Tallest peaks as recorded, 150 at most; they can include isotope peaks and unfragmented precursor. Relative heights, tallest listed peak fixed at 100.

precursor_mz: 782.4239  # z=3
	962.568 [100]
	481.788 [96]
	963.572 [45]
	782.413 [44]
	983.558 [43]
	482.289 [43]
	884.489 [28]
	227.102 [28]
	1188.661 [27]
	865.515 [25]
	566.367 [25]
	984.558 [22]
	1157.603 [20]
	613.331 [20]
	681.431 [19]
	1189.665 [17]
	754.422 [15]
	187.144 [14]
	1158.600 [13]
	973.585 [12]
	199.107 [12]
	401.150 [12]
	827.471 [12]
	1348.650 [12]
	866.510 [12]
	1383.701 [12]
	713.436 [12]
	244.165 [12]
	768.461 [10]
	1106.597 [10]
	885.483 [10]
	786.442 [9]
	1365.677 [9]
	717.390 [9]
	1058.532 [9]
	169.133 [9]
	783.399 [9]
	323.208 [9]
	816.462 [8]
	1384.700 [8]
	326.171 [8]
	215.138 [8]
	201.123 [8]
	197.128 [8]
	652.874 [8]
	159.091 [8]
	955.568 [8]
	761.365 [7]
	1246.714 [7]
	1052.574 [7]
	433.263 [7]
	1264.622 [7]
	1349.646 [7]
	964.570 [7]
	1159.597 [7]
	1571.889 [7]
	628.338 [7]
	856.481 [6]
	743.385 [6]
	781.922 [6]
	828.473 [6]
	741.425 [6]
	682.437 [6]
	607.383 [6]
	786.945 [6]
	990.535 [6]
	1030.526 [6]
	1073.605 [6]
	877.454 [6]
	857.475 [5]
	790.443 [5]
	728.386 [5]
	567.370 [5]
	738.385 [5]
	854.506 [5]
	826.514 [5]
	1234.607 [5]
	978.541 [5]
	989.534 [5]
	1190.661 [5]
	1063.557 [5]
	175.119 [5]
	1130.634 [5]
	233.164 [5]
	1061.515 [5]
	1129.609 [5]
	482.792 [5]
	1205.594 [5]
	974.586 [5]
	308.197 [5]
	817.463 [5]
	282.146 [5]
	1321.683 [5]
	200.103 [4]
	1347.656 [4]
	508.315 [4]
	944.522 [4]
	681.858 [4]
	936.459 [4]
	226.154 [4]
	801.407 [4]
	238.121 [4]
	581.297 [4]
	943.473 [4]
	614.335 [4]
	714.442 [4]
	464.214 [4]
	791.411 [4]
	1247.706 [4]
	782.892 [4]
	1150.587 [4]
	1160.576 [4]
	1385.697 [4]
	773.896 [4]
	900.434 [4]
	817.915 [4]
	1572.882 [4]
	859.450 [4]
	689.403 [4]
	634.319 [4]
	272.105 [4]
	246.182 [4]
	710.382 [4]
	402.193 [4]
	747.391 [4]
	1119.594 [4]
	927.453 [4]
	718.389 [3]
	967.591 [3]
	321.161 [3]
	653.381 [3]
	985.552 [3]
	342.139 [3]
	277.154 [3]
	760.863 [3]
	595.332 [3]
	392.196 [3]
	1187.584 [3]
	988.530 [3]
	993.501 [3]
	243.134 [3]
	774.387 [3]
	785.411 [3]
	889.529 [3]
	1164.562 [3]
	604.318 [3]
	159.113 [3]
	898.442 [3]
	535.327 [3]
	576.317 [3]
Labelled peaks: 169.133 (a2), 197.128 (b2), 199.107 (PE-CO internal), 201.123 (LS internal), 227.102 (PE internal), 246.182 (y2), 272.105 (C[Propionamide]P internal), 282.146 (PPS internal), 308.197 (PPL internal), 401.150 (C[Propionamide]PE internal), 433.263 (y9++), 481.788 (y10++), 482.289 (y10++ isotope), 482.792 (y10++ 2nd isotope), 508.315 (PPLSL internal), 535.327 (PGPALV internal), 607.383 (b6), 681.431 (y7), 681.858 (y13++), 682.437 (y7 isotope), 768.461 (y8), 827.471 (b8), 828.473 (b8 isotope), 865.515 (y9), 884.489 (b9), 955.568 (a10), 962.568 (y10), 963.572 (y10 isotope), 964.570 (y10 2nd isotope), 983.558 (b10), 984.558 (b10 isotope), 1073.605 (y11-H2O), 1129.609 (a11), 1157.603 (b11), 1158.600 (b11 isotope), 1159.597 (b11 2nd isotope), 1188.661 (y12), 1189.665 (y12 isotope), 1190.661 (y12 2nd isotope), 1365.677 (b13-H2O), 1383.701 (b13), 1384.700 (b13 isotope), 1385.697 (b13 2nd isotope)
Assignment: VPPLSLGYGVC[Propionamide]PEPPSPGPALVK, probability 0.90
Modifications: propionamide on C11; Formula: C109H173N25O30S; Precursor error: -0.1 ppm; Share of listed intensity explained: 52%; Bond coverage: 11 of 22; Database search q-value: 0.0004; Organism: Homo sapiens; Neutral mass: 2344.250 Da; Residues whose order the peaks leave open: V1-P2, P3-L6, G7-Y8, P12-E13, P17-L21, V22-K23

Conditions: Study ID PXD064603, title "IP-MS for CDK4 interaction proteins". The sample is from Homo sapiens. enzyme=trypsin. Measured on Orbitrap Fusion Lumos (HCD).